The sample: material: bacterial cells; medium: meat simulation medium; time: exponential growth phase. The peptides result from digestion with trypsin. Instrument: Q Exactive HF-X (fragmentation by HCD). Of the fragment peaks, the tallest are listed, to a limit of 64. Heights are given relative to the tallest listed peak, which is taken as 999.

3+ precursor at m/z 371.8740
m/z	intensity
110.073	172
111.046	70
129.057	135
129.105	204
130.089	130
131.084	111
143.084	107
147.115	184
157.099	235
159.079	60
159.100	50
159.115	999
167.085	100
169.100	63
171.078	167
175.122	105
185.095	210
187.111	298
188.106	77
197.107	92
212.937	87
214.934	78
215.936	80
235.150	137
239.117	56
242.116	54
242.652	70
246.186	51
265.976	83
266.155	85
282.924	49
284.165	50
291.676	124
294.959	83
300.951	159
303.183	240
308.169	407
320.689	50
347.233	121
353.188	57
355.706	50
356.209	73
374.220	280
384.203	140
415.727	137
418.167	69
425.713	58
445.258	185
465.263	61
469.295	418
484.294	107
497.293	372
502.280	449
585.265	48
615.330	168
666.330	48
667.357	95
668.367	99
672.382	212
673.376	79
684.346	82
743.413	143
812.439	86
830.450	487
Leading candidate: PSVSASTHTVK
Estimated probability: 99%
Modifications: none
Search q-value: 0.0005
Interpreted peaks:
830.45  y8
157.10  a2
672.38  y6
185.10  b2
129.11  y1-H2O
147.12  y1
110.07  imm. H
743.41  y7
415.73  y8++
130.09  y1-NH3
347.23  y3
484.29  y4
167.09  b2-H2O
812.44  y8-H2O
266.16  b3-H2O
242.65  y4++
465.26  y9++
425.71  b9-H2O++
353.19  b4-H2O
246.19  y2
284.17  b3